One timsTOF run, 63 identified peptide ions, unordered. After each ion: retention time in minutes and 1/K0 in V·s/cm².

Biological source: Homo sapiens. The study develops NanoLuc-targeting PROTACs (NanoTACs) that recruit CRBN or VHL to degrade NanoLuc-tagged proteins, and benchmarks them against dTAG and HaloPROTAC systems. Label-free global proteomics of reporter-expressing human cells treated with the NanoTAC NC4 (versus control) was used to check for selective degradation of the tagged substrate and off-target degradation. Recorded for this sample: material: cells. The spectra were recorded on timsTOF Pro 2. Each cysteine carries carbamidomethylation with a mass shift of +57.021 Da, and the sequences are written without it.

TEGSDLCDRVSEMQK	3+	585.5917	54.1	0.774
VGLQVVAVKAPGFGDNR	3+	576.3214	77.9	0.791
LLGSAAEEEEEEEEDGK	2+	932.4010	56.2	1.072
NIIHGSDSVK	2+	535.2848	15.5	0.888
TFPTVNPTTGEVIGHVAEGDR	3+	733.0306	80.4	0.920
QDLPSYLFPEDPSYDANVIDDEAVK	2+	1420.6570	104.4	1.343
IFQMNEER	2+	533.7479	47.8	0.867
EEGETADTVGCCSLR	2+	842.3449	48.5	0.995
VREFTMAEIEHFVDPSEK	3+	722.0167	93.9	0.925
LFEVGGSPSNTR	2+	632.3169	53.1	0.895
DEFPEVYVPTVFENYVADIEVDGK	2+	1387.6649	115.9	1.326
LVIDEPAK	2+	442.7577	46.1	0.794
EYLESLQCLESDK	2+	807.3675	81.8	0.991
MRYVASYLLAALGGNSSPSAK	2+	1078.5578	97.9	1.211
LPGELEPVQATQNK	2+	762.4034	59.5	0.973
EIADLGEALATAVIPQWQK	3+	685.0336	110.4	0.971
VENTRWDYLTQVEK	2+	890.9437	70.9	1.082
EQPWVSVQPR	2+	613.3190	60.8	0.901
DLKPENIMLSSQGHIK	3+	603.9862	64.7	0.872
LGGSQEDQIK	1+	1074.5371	34.3	1.436
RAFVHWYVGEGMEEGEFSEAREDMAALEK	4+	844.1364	96.4	1.059
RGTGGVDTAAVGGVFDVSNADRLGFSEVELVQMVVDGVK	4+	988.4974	115.2	1.153
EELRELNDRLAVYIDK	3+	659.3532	80.2	0.864
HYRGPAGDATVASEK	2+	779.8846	17.0	0.973
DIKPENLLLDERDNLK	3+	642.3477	79.5	0.906
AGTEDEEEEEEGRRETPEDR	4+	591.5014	35.7	0.789
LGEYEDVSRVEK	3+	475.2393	47.9	0.764
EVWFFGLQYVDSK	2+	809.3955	107.3	1.040
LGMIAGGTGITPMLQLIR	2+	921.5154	107.9	1.105
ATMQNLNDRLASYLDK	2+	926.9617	81.6	1.120
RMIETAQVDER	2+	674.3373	38.8	0.923
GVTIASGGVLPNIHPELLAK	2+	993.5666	92.5	1.205
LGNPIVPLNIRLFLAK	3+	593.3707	104.2	0.870
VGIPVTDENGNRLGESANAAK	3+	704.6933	57.5	0.888
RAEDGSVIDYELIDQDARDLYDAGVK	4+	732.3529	98.9	0.912
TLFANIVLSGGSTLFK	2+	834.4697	108.4	1.101
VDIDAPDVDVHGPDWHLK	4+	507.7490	81.9	0.792
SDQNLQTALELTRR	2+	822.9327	66.7	1.071
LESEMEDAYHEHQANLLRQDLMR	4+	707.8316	76.3	0.900
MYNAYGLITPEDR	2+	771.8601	79.3	0.987
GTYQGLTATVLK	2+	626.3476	68.8	0.928
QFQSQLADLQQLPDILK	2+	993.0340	104.9	1.144
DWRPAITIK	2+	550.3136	66.8	0.874
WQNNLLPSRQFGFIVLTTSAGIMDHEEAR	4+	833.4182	107.6	1.050
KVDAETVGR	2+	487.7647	12.1	0.775
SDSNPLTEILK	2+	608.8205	88.0	0.885
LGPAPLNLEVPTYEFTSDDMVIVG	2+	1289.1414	115.4	1.264
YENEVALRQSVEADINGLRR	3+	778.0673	80.3	0.980
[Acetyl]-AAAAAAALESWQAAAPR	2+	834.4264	109.7	1.133
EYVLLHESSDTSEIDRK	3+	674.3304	56.8	0.887
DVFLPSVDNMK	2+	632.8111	85.0	0.903
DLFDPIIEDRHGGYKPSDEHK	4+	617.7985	65.3	0.877
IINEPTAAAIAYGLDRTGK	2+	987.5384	82.5	1.217
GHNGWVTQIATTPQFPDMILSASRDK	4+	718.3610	97.2	0.898
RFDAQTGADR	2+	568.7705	12.9	0.822
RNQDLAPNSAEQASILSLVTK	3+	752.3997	89.7	0.884
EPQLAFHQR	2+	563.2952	40.9	0.866
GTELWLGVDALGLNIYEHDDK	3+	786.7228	107.0	0.903
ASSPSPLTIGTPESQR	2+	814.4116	61.1	1.010
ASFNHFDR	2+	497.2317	35.1	0.815
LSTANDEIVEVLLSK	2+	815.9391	100.9	1.038
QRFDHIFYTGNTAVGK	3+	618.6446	62.6	0.815
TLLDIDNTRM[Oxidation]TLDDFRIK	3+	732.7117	92.5	0.955